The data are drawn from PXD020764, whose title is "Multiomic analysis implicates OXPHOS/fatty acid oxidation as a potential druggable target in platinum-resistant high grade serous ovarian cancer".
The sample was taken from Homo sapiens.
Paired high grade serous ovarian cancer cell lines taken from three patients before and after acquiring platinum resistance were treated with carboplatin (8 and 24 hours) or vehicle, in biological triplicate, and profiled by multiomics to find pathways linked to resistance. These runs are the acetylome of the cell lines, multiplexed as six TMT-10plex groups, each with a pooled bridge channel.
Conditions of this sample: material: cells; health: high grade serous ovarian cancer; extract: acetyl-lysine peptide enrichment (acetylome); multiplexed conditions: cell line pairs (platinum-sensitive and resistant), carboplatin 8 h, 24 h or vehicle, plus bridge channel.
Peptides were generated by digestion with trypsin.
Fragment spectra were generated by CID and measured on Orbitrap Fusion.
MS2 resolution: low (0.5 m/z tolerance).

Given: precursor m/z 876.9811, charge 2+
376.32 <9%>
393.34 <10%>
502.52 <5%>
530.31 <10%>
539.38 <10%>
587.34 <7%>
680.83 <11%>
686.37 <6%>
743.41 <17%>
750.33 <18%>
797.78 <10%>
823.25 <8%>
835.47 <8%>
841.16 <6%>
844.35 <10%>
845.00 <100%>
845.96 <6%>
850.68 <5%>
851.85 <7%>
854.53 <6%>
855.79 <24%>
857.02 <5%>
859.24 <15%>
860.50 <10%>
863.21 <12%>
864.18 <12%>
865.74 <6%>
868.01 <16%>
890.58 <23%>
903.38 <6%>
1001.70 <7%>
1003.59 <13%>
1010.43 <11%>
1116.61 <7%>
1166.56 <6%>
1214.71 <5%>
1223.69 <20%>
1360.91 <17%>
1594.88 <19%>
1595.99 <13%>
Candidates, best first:
#1 [TMT6plex]-YHGYIFGFYK[TMT6plex] [near certain, 99%]
Monoisotopic mass: 1751.9441 Da; Mass error: +2.0 ppm; Backbone bonds with an ion: 9 of 9; Protein match: Beta-hexosaminidase subunit beta (HEXB, P07686); Position in protein: 101-110; Species: Homo sapiens; Measured neutral mass: 1751.948 Da; Order not shown by the fragments: none
Peak identities:
| m/z | ion |
|---|---|
| 376.32 | y(1) |
| 539.38 | y(2) |
| 686.37 | y(3) |
| 743.41 | y(4) |
| 890.58 | y(5) |
| 1003.59 | y(6) |
| 1166.56 | y(7) |
| 1223.69 | y(8) |
| 1360.91 | y(9) |
| 680.83 | y(9)^2 |
| 393.34 | b(1) |
| 530.31 | b(2) |
| 587.34 | b(3) |
| 750.33 | b(4) |
| 1010.43 | b(6) |
| 1214.71 | b(8) |
| 835.47 | a(5) |
| 868.01 | parent-18^2 |